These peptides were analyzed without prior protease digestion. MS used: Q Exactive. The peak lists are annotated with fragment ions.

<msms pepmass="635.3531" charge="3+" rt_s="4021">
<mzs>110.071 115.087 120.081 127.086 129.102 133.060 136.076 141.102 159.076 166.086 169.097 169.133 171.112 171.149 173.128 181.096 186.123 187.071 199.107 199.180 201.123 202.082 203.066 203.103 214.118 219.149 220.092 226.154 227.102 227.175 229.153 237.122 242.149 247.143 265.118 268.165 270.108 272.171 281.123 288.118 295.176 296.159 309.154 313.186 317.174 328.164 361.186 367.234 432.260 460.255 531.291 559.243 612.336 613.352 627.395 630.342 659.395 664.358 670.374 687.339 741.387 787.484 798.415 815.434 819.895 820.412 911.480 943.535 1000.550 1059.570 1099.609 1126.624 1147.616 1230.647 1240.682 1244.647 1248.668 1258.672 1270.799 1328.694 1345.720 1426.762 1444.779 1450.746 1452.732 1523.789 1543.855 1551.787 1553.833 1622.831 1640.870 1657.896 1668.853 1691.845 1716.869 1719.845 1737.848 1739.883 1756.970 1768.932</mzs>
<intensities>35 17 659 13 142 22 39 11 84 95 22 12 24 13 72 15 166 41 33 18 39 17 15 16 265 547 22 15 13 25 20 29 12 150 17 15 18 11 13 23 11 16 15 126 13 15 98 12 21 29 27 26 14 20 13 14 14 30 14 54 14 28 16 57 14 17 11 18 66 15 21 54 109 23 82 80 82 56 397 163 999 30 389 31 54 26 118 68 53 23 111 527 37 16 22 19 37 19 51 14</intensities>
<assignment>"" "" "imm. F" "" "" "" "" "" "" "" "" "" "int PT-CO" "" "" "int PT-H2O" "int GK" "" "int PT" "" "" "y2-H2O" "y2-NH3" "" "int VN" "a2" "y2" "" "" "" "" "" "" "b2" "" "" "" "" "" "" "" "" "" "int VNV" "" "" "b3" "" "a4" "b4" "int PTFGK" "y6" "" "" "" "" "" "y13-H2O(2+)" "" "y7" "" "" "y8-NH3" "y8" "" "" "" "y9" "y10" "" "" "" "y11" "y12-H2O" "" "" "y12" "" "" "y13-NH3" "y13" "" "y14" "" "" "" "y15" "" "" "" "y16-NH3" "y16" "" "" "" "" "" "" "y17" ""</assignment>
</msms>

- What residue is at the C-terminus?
  Serine (S).

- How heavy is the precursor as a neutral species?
  1903.037 Da, where the mass equals 3 times (m/z − 1.00728).

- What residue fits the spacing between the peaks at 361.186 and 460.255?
  The interval measures 99.069 and matches valine (V), residue mass 99.068.

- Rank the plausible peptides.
  FVNVVPTFGKKKGPNANS [firm]

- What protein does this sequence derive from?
  Ubiquitin-like FUBI-ribosomal protein eS30 fusion protein (Fau, P62862), residues 116 to 133.

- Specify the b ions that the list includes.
  b2, b3 and b4.